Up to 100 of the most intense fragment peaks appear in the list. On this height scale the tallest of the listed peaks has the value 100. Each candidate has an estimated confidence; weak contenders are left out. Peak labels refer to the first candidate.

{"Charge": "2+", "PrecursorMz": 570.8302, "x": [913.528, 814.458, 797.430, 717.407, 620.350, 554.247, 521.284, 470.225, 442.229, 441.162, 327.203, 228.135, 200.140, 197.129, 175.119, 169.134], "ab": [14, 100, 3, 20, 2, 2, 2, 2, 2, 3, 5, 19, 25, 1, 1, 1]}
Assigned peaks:
  169.13 internal VP-CO
  175.12 y1
  197.13 internal VP
  200.14 a2
  228.14 b2
  327.20 b3
  521.28 y4
  620.35 y5
  717.41 y6
  797.43 y7-NH3
  814.46 y7
  913.53 y8
Possible peptides:
  NIVPPVAQFR [0.99]
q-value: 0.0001
Measured neutral mass: 1139.646 Da

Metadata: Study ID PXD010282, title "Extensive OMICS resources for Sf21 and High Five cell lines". Organisms in this study: Spodoptera frugiperda and Trichoplusia ni. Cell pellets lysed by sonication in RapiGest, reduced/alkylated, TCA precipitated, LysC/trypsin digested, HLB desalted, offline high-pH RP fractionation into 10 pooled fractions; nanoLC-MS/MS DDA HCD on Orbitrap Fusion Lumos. Sample conditions: strain: High Five; material: cells; extract: tryptic peptides, high pH reversed-phase prefractionated; method: MaxQuant Andromeda peak list, HCD FTMS. Proteins were cut into peptides with trypsin. Multiply charged fragments may be listed at their singly charged m/z, since the data were charge-deconvoluted.